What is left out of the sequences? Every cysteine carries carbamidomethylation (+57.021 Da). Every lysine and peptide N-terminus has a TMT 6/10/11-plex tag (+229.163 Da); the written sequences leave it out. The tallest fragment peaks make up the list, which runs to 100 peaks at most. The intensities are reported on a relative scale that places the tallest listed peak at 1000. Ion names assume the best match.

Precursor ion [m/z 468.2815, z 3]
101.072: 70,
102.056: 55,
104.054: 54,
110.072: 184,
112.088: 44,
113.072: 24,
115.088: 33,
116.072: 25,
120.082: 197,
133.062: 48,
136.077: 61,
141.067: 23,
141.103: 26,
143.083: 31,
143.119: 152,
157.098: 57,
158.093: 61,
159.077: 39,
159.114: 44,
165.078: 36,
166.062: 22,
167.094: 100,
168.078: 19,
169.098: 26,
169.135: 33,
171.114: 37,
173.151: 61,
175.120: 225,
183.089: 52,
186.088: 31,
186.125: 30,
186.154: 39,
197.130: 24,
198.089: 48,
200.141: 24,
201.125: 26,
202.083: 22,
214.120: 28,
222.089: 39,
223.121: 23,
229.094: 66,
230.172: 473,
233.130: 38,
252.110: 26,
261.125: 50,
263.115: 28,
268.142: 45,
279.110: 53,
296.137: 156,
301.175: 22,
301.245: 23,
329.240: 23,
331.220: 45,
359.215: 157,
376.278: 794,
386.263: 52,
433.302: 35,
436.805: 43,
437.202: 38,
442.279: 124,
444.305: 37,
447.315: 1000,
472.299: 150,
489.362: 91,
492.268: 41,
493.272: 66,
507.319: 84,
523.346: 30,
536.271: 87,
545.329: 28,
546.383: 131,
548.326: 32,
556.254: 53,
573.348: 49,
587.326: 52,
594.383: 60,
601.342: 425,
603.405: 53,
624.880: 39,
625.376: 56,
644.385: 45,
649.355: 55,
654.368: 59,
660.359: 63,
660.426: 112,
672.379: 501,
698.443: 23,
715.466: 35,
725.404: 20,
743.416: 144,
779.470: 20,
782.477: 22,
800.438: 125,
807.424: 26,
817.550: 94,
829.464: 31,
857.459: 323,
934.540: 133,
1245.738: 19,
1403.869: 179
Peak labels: 376.278 y1, 447.315 y2, 546.383 y3, 603.405 y4, 660.426 y5, 359.215 b1, 472.299 b2, 601.342 b3, 672.379 b4, 743.416 b5, 800.438 b6, 857.459 b7, 654.368 b4-H2O, 725.404 b5-H2O, 331.220 a1, 444.305 a2, 573.348 a3, 644.385 a4, 829.464 a7, 115.088 internal AA-CO, 143.083 internal AA, 143.119 internal VA-CO, 157.098 internal GV, 171.114 internal VA, 186.088 internal AGG, 214.120 internal GGV, 102.056 immonium E, 230.172 tag ion
Possible sequences:
#1 EIEAAGGVAK | secure, 99%
Precursor mass error: -0.5 ppm | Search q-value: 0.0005 | Protein: Dihydroxy-acid dehydratase (ilvD, Q0K4J3) | Location: 63-72 | Protein's organism: Cupriavidus necator

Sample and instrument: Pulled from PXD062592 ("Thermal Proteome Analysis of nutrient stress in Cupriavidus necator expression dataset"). Organism of origin: Cupriavidus necator H16. Cells lysed in urea or heated over a 30–100 °C gradient then lysed; tryptic digestion, TMT-10plex labelling for thermal profiling; nano-LC C18, 300 min gradient; Q Exactive positive mode, top-12 DDA HCD; MaxQuant search. Sample conditions: strain: H16; material: cells. Enzymatic digestion was performed using trypsin. Acquisition was done on Q Exactive. Fragment peaks have been charge-reduced to 1+ wherever their charge could be determined.